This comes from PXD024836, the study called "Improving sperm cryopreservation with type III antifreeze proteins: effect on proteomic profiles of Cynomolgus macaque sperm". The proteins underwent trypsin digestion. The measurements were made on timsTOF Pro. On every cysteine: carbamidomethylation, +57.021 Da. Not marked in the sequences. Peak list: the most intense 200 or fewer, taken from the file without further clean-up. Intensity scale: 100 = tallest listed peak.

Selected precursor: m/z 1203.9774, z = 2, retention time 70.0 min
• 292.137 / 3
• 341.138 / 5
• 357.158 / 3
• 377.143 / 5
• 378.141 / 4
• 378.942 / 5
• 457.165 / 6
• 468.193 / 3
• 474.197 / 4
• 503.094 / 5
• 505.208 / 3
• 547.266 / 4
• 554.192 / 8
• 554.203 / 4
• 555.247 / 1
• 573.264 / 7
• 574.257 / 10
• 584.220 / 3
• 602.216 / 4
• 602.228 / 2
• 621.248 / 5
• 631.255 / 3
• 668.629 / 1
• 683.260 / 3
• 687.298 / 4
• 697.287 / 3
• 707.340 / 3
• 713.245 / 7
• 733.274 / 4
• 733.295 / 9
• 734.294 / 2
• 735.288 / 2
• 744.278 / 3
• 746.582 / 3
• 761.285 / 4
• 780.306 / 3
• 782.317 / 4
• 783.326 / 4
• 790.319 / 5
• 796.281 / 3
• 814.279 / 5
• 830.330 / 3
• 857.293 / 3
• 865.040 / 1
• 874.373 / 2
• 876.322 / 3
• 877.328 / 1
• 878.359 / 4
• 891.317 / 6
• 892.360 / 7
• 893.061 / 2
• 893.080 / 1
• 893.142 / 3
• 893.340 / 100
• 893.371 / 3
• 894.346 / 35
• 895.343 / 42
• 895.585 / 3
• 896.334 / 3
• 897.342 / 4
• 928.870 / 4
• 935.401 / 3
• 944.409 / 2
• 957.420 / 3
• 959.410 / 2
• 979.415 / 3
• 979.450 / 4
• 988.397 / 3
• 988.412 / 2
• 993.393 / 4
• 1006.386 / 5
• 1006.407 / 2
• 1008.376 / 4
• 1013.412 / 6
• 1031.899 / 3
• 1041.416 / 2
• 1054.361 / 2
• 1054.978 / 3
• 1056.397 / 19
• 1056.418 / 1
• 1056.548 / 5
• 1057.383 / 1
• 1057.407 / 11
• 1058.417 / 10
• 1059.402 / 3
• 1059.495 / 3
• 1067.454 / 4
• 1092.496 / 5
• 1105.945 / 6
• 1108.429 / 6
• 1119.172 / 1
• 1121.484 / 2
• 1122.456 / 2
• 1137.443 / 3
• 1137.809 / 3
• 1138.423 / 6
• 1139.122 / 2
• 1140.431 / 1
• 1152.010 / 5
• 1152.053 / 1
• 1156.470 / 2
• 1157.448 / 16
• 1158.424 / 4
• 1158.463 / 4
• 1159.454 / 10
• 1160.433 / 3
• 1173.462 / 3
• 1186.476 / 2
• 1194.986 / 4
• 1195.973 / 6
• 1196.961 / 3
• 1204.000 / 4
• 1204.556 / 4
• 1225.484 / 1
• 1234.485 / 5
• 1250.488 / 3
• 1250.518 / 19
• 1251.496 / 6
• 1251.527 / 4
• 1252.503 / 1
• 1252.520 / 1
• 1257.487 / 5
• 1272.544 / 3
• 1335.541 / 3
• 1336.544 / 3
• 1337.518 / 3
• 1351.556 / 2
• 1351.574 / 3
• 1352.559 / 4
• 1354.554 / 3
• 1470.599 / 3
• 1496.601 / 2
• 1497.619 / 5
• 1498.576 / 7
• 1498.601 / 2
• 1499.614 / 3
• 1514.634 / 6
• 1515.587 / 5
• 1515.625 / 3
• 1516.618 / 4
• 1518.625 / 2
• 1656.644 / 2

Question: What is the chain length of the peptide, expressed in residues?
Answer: Residue count: 20.

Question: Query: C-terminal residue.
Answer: Cysteine, written C.

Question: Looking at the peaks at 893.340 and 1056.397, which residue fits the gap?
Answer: The interval measures 163.057 and matches tyrosine (Y), residue mass 163.063.

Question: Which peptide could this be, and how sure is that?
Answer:
1. DFNPVCGTDMITYPNECTLC [almost certain]

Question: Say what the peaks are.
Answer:
- 292.137: y(2)
- 357.158: internal-PVC
- 377.143: b(3)
- 457.165: b(4)-NH3
- 474.197: b(4)
- 555.247: b(5)-H2O
- 573.264: b(5)
- 733.295: b(6)
- 734.294: b(6) 13C
- 790.319: b(7)
- 796.281: y(6)
- 876.322: y(7)-NH3
- 877.328: y(7)-NH3 13C
- 893.340: y(7)
- 894.346: y(7) 13C
- 988.397: b(9)-H2O
- 1006.386: b(9)
- 1056.397: y(8)
- 1137.443: b(10)
- 1140.431: y(9)-NH3
- 1157.448: y(9)
- 1194.986: parent-H2O++
- 1250.518: b(11)
- 1251.527: b(11) 13C
- 1252.520: b(11) 13C2
- 1351.574: b(12)
- 1496.601: b(13)-H2O
- 1497.619: b(13)-NH3
- 1498.576: y(12)-H2O
- 1499.614: y(12)-NH3
- 1514.634: b(13)
- 1515.625: b(13) 13C
- 1516.618: y(12)
- 1656.644: y(14)-H2O